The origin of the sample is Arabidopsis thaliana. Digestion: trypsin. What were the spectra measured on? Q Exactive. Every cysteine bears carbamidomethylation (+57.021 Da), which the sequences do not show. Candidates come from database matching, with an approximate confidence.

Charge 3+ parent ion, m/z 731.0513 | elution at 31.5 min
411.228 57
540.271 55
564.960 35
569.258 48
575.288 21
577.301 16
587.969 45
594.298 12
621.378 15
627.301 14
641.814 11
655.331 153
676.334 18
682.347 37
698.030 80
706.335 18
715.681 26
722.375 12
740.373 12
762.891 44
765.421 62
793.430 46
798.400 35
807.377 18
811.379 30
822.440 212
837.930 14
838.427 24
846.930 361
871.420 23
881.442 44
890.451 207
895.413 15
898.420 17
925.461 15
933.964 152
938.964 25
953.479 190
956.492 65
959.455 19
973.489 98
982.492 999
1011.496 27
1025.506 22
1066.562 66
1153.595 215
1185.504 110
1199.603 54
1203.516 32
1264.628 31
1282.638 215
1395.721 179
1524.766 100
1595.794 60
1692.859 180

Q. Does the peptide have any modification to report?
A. No, there is none to report.

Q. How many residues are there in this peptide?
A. The peptide has 20 residues.

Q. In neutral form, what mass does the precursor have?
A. 2190.132 Da, obtained as 3 × (m/z − 1.00728).

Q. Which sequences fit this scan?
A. VKPSSPAELESLMGPKEYTK (confidence 99%)

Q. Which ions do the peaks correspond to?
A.
411.228  y3
540.271  y4
569.258  internal PSSPAE
577.301  y10++
627.301  internal PAELES
655.331  y18+++
698.030  y19+++
762.891  y13++
765.421  y6
798.400  y14++
822.440  y7
837.930  y15-H2O++
838.427  y15-NH3++
846.930  y15++
881.442  y16-H2O++
890.451  y16++
925.461  y17-NH3++
933.964  y17++
953.479  y8
973.489  y18-H2O++
982.492  y18++
1066.562  y9
1153.595  y10
1264.628  y11-H2O
1282.638  y11
1395.721  y12
1524.766  y13
1595.794  y14
1692.859  y15